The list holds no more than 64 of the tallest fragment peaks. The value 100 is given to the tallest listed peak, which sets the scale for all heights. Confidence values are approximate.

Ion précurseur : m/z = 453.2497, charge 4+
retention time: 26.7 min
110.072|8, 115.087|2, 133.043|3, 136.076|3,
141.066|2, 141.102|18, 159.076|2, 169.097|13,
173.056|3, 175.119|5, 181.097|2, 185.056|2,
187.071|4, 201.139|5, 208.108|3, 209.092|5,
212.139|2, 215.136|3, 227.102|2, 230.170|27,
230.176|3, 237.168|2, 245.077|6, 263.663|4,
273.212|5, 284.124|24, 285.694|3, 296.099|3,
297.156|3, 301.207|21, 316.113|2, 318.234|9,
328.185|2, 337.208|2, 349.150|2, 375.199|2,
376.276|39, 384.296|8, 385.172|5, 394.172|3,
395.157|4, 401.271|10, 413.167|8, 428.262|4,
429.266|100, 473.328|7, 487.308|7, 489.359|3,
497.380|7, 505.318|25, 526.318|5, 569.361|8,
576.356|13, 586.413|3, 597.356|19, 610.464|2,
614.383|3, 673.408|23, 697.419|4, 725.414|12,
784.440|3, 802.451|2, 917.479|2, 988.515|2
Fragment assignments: 376.276 [y1 +K[TMT6plex]]; 505.318 [y2 +E]; 576.356 [y3 +A]; 673.408 [y4 +P]; 337.208 [y4^2+]; 802.451 [y5 +E]; 917.479 [y6 +D]; 988.515 [y7 +A]; 301.207 [b1 +[TMT6plex]-A]; 429.266 [b2 +Q]; 526.318 [b3 +P]; 597.356 [b4 +A]; 725.414 [b5 +Q]; 487.308 [y2-18]; 784.440 [y5-18]; 273.212 [a1]; 401.271 [a2]; 569.361 [a4]; 697.419 [a5]; 141.102 [PA-28 internal]; 159.076 [AD-28 internal]; 169.097 [PA internal]; 187.071 [AD internal]; 209.092 [EP-18 internal]; 227.102 [EP internal]; 245.077 [DE internal]; 284.124 [PAD internal]; 297.156 [QPA internal]; 316.113 [ADE internal]; 413.167 [PADE internal]; 230.170 [tag ion]
Suggested sequence: [TMT6plex]-AQPAQPADEPAEK[TMT6plex] [0.99]
PTMs: a TMT 6/10/11-plex tag on the N-terminus and a TMT 6/10/11-plex tag on K13
Mass error: +1.3 ppm
Bond coverage: 12 of 12
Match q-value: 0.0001
Source protein: Proteasome subunit alpha type-1 (PSMA1, P25786)
Protein positions: 244-256
Organism: Homo sapiens
Observed mass: 1808.970 Da

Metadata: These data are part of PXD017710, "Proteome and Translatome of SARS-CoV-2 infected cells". Derived from Homo sapiens. The proteins had been digested by trypsin. The spectra come from Q Exactive HF, and fragmentation was by HCD.